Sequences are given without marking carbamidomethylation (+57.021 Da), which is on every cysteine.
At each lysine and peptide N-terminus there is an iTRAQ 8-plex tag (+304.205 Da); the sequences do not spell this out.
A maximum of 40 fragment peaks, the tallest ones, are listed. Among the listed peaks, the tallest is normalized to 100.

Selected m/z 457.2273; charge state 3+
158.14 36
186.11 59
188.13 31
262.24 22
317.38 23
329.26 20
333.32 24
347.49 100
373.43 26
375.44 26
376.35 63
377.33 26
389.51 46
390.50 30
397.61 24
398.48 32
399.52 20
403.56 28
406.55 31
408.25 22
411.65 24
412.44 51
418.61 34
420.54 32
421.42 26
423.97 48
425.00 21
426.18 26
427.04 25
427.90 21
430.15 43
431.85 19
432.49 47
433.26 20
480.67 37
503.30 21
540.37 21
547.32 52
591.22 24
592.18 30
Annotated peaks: y3 347.49, y5 547.32, b1 376.35, b5 2+ 412.44, y3-H2O 329.26
Best candidate: AM(ox)NGESLDGR, probability 0.90
Precursor mass error: -0.7 ppm
Bond coverage: 3 of 9
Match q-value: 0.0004
Source protein: RNA-binding protein 3 (Rbm3, Q925G0)
Residues: 66-75
Precursor neutral mass: 1368.660 Da

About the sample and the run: Sample origin: Rattus rattus. The sample: material: INS-1E insulinoma cells; strain: INS-1E. The peptides result from digestion with trypsin. Note that the data were acquired on LTQ Orbitrap Velos with CID fragmentation. Fragment m/z values are accurate only to about 0.5.